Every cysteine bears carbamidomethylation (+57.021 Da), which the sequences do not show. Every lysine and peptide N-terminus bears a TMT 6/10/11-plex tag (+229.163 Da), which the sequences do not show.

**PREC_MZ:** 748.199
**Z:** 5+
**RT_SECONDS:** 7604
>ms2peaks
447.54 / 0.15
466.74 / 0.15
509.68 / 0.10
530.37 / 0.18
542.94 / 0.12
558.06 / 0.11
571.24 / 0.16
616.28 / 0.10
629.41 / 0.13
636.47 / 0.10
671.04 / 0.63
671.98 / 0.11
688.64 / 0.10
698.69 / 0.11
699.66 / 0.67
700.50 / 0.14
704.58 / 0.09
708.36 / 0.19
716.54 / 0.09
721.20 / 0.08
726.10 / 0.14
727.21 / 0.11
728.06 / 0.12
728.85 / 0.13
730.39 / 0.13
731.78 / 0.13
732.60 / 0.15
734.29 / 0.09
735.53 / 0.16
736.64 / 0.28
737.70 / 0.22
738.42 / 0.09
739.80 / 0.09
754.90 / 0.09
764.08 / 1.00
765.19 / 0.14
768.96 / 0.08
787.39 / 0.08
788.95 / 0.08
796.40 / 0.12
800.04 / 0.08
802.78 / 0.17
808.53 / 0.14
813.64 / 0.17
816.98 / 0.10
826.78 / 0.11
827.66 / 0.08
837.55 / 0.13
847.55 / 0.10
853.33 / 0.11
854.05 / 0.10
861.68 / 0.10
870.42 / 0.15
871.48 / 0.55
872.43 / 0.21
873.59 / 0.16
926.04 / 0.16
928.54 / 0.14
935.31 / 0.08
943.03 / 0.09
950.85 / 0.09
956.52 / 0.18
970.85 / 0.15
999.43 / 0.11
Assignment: GDINIEGPSM[Oxidation]NIEGPDLNVEGPEGGLKGPK (prob. 0.99)
Molecular formula: C153[13C]12H269N38[15N]3O54S
Calculated monoisotopic mass: 3735.9598 Da
Explained intensity: 34%
Protein's organism: Homo sapiens
Stretches of unproven order: G1-N4, I5-E6, P8-D16, L17-V19, P22-K27, G28-K30
What each peak is:
y(3): 530.37
b(4): 629.41
y(9)++: 671.04
y(10)++: 699.66
y(11)++: 764.08
b(6): 871.48
b(6) isotope: 872.43
b(7): 928.54
b(16)++: 943.03

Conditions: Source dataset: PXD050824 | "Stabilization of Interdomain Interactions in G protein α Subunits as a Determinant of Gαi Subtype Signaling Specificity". Species of origin: Homo sapiens. enzyme=trypsin. Spectra were acquired by CID fragmentation; the instrument was Orbitrap Fusion. The fragment scans are low resolution (about ±0.5 m/z).